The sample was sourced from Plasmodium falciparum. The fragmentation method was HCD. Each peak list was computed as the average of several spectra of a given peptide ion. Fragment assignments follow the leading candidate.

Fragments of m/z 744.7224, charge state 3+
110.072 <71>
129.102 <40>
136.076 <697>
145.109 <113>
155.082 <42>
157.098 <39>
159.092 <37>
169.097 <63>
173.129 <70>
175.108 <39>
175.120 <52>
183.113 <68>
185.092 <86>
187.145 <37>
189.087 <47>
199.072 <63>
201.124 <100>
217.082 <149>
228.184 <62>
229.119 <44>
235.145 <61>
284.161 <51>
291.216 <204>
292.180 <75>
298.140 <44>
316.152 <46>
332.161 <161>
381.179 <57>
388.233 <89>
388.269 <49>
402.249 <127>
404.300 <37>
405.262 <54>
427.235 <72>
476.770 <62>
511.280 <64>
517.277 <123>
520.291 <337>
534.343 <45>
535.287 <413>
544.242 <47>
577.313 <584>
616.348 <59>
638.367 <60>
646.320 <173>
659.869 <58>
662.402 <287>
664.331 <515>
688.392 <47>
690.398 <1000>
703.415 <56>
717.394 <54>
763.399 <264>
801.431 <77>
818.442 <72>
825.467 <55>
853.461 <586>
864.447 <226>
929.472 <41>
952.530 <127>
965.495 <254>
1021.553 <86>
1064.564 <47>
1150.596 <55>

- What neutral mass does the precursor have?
  Using (m/z − 1.00728) × 3, the mass is 2231.145 Da.

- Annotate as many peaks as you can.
  136.076: imm(Y)
145.109: whole tag
173.129: internal VT-CO
183.113: internal VT-H2O
189.087: internal SE-CO
199.072: internal SE-H2O
201.124: internal VT
217.082: internal SE
229.119: internal LD
292.180: b1
298.140: internal VSE-H2O
316.152: internal VSE
388.233: internal K[+144.1021]D
402.249: internal EK[+144.1021]
405.262: b2
517.277: y3-H2O
520.291: b3
535.287: y3
577.313: b4
616.348: internal VEK[+144.1021]D
646.320: y4-H2O
662.402: a5
664.331: y4
690.398: b5
763.399: y5
825.467: a6
853.461: b6
864.447: y6
952.530: b7
965.495: y7
1021.553: b8-H2O
1064.564: y8
1150.596: b9-H2O

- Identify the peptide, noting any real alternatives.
  [+144.1021]-FLDGIYVSEVTTVEK[+144.1021]DE (0.99)

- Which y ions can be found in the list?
  y3, y4, y5, y6, y7 and y8.